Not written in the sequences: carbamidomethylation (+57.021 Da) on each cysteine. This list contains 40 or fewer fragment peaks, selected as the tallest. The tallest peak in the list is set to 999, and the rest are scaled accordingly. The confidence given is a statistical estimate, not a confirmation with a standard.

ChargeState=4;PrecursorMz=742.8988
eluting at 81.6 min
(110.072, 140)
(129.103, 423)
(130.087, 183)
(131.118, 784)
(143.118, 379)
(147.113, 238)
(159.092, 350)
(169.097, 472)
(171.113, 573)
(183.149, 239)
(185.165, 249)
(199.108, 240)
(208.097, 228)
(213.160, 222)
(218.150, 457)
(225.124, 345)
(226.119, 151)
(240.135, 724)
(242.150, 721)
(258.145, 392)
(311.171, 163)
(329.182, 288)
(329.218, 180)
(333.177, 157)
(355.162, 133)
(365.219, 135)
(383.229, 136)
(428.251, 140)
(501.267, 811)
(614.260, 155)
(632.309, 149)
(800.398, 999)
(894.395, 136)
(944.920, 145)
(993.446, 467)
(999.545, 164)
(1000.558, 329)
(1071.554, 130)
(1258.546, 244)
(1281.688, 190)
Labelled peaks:
* 147.113 = y1 +K
* 501.267 = y4 +PQE
* 632.309 = y5 +M
* 800.398 = y7 +PA
* 1071.554 = y10 +ATV
* 1281.688 = y12 +PI
* 258.145 = b3 +VSA
* 428.251 = b5 +VA
* 129.103 = y1-H2O
* 130.087 = y1-NH3
* 169.097 = b2-H2O
* 240.135 = b3-H2O
* 242.150 = internal AVA
* 329.182 = internal SAVA
* 355.162 = internal PQE
* 383.229 = internal TPIA
* 110.072 = Imm-H
ID: VSAVAVAPTSVHSSVGHTPIATVPAMPQEK [good]
Mods: none
Calculated mass: 2967.5488 Da
Precursor mass error: +5.8 ppm
Intensity explained: 49%
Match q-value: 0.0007
Observed mass: 2967.566 Da

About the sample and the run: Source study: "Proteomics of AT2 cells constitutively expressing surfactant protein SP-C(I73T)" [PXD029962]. Sample organism: Mus musculus. Conditions of this sample: strain: C57BL/6J; material: isolated lung alveolar type 2 cells; genotype: wild type (WT/CreERT). Peptides were produced with trypsin as the protease. The instrument in this experiment was Q Exactive HF; ions were fragmented by HCD.